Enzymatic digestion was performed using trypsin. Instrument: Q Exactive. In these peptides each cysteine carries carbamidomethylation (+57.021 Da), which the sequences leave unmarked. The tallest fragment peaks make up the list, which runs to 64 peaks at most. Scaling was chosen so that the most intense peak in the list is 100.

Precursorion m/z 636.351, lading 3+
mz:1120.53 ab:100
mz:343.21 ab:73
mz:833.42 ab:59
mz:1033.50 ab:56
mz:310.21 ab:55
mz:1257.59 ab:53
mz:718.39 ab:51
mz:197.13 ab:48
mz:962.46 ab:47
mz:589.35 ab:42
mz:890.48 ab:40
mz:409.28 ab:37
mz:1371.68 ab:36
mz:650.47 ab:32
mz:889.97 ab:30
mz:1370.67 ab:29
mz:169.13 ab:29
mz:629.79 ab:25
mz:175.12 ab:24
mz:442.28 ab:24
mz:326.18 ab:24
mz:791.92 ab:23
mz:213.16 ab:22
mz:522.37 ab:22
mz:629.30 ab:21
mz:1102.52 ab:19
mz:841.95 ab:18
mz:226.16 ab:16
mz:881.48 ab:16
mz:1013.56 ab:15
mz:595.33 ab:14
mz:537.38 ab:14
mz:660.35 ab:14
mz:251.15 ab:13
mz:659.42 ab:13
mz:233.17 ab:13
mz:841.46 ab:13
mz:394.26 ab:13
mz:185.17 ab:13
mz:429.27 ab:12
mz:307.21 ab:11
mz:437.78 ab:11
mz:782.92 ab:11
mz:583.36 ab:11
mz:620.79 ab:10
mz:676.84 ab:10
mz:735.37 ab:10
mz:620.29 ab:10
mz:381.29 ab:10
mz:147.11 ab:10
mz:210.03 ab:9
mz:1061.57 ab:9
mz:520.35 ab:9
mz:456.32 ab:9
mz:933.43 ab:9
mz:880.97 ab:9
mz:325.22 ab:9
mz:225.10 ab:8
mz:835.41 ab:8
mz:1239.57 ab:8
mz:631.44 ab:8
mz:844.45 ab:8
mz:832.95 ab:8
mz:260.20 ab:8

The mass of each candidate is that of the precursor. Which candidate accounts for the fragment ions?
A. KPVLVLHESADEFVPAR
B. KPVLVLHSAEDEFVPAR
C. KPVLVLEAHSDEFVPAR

Selected: B, KPVLVLHSAEDEFVPAR. Matched b and y ions stand at 21 for A, 24 for B and 19 for C.

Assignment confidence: very high, 99%
Identified fragments: y1 (175.12), y3 (343.21), y4 (442.28), y5 (589.35), y6 (718.39), y7 (833.42), y8 (962.46), y9 (1033.50), y10 (1120.53), y11 (1257.59), y11²⁺ (629.30), y12 (1370.67), y13²⁺ (735.37), y14²⁺ (791.92), y15²⁺ (841.46), y16²⁺ (889.97), b2 (226.16), b3 (325.22), b5 (537.38), b6 (650.47), b7²⁺ (394.26), b8²⁺ (437.78), b11²⁺ (595.33), b14²⁺ (782.92), y3-NH3 (326.18), y10-H2O (1102.52), y11-H2O (1239.57), y11-H2O²⁺ (620.29), y11-NH3²⁺ (620.79), y12-H2O²⁺ (676.84), y15-NH3²⁺ (832.95), y16-H2O²⁺ (880.97), b3-H2O (307.21), b5-NH3 (520.35), b8-NH3²⁺ (429.27), int. PV-CO (169.13), int. VL-CO (185.17), int. PV (197.13), int. VL (213.16), int. HS (225.10), int. LH (251.15), int. PVL (310.21), int. PVLV (409.28), int. PVLVL (522.37), int. PVLVLH (659.42), y15²⁺ isotope (841.95), y16²⁺ isotope (890.48), y12 isotope (1371.68)